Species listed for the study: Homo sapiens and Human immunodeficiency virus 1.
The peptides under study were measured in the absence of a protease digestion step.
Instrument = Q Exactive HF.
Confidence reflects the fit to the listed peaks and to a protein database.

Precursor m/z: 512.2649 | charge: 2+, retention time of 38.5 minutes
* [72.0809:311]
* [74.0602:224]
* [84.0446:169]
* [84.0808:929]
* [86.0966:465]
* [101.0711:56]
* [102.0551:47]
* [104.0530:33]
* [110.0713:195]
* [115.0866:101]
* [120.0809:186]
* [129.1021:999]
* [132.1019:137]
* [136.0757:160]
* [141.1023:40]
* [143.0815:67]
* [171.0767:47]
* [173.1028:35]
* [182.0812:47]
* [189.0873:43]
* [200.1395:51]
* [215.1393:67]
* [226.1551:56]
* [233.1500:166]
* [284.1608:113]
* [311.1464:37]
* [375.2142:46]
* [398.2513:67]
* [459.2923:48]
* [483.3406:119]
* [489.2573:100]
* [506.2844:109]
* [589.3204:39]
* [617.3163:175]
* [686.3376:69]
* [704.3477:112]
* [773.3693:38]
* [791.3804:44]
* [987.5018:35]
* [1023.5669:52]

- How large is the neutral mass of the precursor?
  Using (m/z − 1.00728) × 2, the mass is 1022.515 Da.

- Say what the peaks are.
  {"T immonium": 74.0602, "Q-NH3 immonium": 84.0446, "L/I immonium": 86.0966, "Q immonium": 101.0711, "F immonium": 120.0809, "y1": 132.1019, "y2-H2O": 215.1393, "y2": 233.1500, "b3": 375.2142, "b4": 489.2573, "a5": 589.3204, "b5": 617.3163, "b6-H2O": 686.3376, "b6": 704.3477, "b7-H2O": 773.3693, "b7": 791.3804}

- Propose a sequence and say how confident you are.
  RAFNQSSTL
Match probability: 99%

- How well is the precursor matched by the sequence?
  Calculated m/z 512.2645 implies an error of +0.7 ppm.